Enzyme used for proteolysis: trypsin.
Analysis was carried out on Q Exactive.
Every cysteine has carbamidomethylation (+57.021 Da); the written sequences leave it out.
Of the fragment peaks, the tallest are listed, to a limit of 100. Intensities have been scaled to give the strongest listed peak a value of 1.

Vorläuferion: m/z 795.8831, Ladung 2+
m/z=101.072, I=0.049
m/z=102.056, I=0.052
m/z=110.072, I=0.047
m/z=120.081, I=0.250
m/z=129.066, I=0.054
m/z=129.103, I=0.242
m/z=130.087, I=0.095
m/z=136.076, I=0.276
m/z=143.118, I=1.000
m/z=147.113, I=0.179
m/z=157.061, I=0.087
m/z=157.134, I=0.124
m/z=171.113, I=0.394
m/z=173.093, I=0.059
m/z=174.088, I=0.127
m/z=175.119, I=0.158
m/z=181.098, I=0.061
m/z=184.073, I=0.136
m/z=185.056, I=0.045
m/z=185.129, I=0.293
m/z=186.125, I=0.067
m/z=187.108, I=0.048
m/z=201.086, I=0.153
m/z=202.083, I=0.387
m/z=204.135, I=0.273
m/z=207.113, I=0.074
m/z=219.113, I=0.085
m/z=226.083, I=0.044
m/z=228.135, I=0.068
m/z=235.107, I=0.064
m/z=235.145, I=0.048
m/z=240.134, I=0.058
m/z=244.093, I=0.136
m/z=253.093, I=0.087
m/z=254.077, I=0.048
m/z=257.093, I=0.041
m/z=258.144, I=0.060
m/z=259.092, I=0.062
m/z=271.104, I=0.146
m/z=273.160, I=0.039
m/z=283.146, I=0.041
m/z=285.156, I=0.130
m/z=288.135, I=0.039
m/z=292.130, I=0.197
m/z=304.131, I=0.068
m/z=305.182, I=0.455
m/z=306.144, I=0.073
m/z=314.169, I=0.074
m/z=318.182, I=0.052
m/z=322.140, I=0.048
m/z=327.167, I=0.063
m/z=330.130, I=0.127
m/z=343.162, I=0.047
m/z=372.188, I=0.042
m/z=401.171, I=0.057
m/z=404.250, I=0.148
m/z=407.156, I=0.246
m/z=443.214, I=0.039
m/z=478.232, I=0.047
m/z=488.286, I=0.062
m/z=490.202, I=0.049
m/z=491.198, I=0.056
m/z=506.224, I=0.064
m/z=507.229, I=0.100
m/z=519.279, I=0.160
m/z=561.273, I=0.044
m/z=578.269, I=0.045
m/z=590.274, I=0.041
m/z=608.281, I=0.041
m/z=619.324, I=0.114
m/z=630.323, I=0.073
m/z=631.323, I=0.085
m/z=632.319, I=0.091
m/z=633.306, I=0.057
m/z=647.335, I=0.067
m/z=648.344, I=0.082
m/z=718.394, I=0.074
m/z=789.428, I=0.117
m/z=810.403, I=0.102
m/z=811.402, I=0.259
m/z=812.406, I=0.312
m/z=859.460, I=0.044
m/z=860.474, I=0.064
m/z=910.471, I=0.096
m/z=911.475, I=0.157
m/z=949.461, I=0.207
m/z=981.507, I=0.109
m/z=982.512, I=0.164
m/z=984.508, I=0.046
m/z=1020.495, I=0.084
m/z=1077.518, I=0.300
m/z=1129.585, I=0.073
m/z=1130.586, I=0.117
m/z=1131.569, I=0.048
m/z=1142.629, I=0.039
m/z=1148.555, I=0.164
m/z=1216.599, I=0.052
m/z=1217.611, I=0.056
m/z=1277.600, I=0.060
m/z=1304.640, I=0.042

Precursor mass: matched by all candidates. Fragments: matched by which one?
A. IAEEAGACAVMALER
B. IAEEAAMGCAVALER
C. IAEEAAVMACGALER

A, that is, IAEEAGACAVMALER.

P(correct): 99%
Assignments:
- y1, 175.119
- y4, 488.286
- y5, 619.324
- y6, 718.394
- y7, 789.428
- y8, 949.461
- y9, 1020.495
- y10, 1077.518
- y11, 1148.555
- y12, 1277.600
- b2, 185.129
- b3, 314.169
- b4, 443.214
- a2, 157.134
- Imm-E, 102.056